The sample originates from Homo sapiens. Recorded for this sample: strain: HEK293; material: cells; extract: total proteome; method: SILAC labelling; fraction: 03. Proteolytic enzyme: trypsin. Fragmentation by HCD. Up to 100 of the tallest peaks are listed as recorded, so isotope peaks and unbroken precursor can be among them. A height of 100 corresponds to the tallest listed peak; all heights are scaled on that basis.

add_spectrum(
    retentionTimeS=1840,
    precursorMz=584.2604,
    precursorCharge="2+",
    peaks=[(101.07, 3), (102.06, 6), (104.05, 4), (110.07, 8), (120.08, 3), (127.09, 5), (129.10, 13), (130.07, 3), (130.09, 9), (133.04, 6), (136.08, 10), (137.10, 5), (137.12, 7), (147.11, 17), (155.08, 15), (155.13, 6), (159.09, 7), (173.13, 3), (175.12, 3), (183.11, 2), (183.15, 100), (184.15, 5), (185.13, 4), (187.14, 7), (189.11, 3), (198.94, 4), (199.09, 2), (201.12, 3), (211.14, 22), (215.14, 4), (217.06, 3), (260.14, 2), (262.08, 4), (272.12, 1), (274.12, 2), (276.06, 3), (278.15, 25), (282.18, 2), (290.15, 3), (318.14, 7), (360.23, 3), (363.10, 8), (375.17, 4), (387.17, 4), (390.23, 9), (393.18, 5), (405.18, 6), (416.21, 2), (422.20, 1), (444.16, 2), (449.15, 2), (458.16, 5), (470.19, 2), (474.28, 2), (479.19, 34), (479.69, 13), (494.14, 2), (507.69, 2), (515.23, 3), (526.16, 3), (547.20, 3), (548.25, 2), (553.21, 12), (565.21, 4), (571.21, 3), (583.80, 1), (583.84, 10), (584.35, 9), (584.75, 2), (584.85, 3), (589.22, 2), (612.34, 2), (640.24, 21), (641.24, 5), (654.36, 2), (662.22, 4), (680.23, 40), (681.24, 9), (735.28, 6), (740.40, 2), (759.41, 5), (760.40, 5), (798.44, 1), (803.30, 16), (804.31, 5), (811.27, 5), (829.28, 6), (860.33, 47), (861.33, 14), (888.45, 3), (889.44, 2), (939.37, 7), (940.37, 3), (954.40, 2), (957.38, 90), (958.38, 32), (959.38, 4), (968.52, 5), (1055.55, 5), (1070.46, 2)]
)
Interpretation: PLPGYSC(cam)DMK (almost certain, 99%)
Formula: C50H78N12O16S2; Precursor error: -3.2 ppm; Explained intensity: 74%; Source protein: Glycerophosphocholine phosphodiesterase GPCPD1 (GPCPD1, Q9NPB8); Protein positions: 297-306; Protein's organism: Homo sapiens; Observed mass: 1166.506 Da; Order not shown by the fragments: none
Marked peaks:
* 104.05 = Imm-M
* 127.09 = int PG-CO
* 129.10 = y1-H2O
* 130.09 = y1-NH3
* 133.04 = Imm-C(cam)
* 136.08 = Imm-Y
* 147.11 = y1
* 155.08 = int PG
* 183.15 = a2
* 184.15 = a2 isotope
* 211.14 = b2
* 260.14 = y2-H2O
* 276.06 = int C(cam)D
* 278.15 = y2
* 318.14 = int PGY
* 363.10 = int SC(cam)D
* 375.17 = y3-H2O
* 393.18 = y3
* 405.18 = int PGYS
* 470.19 = y8-H2O 2+
* 479.19 = y8 2+
* 479.69 = y8 2+ isotope
* 494.14 = int SC(cam)DM
* 526.16 = int YSC(cam)D
* 553.21 = y4
* 565.21 = int PGYSC(cam)
* 640.24 = y5
* 641.24 = y5 isotope
* 680.23 = int PGYSC(cam)D
* 681.24 = int PGYSC(cam)D isotope
* 803.30 = y6
* 804.31 = y6 isotope
* 860.33 = y7
* 861.33 = y7 isotope
* 939.37 = y8-H2O
* 940.37 = y8-H2O isotope
* 957.38 = y8
* 958.38 = y8 isotope
* 959.38 = y8 2nd isotope
* 1070.46 = y9